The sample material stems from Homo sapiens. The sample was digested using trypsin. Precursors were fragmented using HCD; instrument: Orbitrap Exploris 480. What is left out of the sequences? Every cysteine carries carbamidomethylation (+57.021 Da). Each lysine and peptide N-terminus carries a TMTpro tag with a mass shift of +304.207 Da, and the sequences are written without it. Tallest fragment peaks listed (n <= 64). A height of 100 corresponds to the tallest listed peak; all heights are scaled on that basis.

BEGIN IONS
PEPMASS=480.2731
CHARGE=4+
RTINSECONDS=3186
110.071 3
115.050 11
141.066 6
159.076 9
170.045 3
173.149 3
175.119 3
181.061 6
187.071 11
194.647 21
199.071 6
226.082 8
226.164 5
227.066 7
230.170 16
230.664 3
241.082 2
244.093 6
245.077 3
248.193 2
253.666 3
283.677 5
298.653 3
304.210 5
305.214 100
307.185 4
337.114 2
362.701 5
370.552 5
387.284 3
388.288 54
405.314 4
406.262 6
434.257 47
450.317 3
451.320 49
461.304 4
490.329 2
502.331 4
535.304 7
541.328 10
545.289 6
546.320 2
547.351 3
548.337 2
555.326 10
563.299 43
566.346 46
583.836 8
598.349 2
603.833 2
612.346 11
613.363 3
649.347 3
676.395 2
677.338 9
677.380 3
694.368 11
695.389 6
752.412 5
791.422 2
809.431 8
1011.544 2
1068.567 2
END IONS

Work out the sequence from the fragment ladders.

The precursor's neutral mass is 1917.063 Da, given m/z 480.2731 and charge 4+.

y series (read from the C-terminus; start 19.018, water plus a proton):
y1 451.320: +432.302 = K(+304.21)
y2 566.346: +115.026 = D
y3 695.389: +129.043 = E
y4 752.412: +57.023 = G
y5 809.431: +57.019 = G
Between the last y ion and the whole peptide (MH+): 1108.64 = a gap that this step does not resolve

Stepping through the b ions from the N-terminus, beginning from a proton (1.007):
b1 434.257: +433.250 = E with the terminal +304.21
b2 563.299: +129.042 = E
b3 677.338: +114.039 = N

From b 677.338, y 809.431 and the neutral mass: 432.31 = K(+304.21)

matched_peptide = EENKGGEDK; calculated_mass = 1917.063 Da.

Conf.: 0.99
Peak identities: {"cleaved tag": 305.214, "y1": 451.320, "b1": 434.257, "y2": 566.346, "b2": 563.299, "GG internal": 115.050, "GE internal": 187.071, "b6^2+": 612.346, "b4^2+": 555.326, "b3": 677.338, "GE-28 internal": 159.076, "EN-18 internal": 226.082, "b5^2+": 583.836, "y5": 809.431, "ED-18 internal": 227.066, "a2": 535.304, "a1": 406.262, "y3": 695.389, "EN internal": 244.093, "b2-18": 545.289, "y2^2+": 283.677, "y4": 752.412, "y1^2+": 226.164, "y3-18": 677.380, "NK internal": 547.351, "ED internal": 245.077, "a3": 649.347, "b4-18^2+": 546.320, "KG internal": 490.329, "y5-18": 791.422, "b6-17^2+": 603.833, "ENK internal": 676.395, "y2-18": 548.337}